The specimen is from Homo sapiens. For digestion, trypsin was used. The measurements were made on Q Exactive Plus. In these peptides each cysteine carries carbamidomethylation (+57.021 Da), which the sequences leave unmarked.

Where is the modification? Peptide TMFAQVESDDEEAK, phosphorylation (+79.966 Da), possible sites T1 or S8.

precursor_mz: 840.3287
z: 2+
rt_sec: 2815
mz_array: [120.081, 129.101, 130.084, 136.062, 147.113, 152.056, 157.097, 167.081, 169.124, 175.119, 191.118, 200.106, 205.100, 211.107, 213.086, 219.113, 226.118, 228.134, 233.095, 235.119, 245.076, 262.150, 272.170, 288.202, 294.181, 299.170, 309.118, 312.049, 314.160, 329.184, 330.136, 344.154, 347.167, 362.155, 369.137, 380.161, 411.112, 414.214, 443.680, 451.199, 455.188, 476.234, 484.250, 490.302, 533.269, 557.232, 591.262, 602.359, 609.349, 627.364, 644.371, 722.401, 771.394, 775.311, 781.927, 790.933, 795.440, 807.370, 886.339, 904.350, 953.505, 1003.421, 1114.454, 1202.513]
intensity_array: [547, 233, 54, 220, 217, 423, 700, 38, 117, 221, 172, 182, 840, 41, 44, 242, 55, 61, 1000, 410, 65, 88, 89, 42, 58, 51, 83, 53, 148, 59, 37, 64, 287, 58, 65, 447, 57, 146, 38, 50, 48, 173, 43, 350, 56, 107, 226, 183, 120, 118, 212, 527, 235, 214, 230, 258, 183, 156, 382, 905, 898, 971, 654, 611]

Site assignment: S8 (TMFAQVES[Phospho]DDEEAK). For b2 at 233.095, b3 at 380.161 and b7 at 807.370, S8 gives a match and placement on T1 gives none.

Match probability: 0.99
Marked peaks: imm F (120.081); y1-H2O (129.101); y1-NH3 (130.084); y1 (147.113); internal FA-CO (191.118); a2 (205.100); internal FA (219.113); internal QV (228.134); b2 (233.095); internal DE (245.076); internal AQV (299.170); y3-H2O (329.184); b3-H2O (362.155); b3 (380.161); b4 (451.199); y4 (476.234); y5 (591.262); y7-H3PO4 (775.311); b7 (807.370); y8-H3PO4 (904.350); y9-H3PO4 (1003.421); y11-H3PO4 (1202.513)